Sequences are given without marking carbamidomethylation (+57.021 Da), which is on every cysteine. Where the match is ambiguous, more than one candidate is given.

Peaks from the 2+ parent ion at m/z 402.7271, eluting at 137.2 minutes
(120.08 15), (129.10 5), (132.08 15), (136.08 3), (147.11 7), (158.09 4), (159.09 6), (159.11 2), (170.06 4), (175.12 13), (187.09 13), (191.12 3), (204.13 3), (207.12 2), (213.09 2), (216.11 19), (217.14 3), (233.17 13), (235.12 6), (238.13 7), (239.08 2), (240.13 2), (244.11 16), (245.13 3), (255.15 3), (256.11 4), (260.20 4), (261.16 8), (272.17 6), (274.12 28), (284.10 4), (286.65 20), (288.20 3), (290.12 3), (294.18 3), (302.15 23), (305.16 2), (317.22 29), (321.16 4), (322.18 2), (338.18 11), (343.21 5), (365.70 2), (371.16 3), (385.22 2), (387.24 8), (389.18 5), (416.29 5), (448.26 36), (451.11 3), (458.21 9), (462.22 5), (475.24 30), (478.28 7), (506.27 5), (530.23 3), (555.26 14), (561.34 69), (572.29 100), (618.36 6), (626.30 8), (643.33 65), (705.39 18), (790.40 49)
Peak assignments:
- y1, 147.11
- y2, 260.20
- y3, 317.22
- y4, 448.26
- y5, 561.34
- b2, 244.11
- y1-H2O, 129.10
- y6-NH3++, 365.70
- a2, 216.11
- int. LMG, 302.15
- W immonium, 159.09
Proposed peptide: GWLMGLK (98%)
Mods: none | Formula: C38H61N9O8S | Calculated mass: 803.4364 Da | Mass error: +4.1 ppm | Share of listed intensity explained: 28% | Bonds covered: 5 of 6 | Observed mass: 803.440 Da

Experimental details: Species listed for the study: Homo sapiens and Toxoplasma gondii RH. The sample was digested using trypsin. Recorded on Q Exactive HF.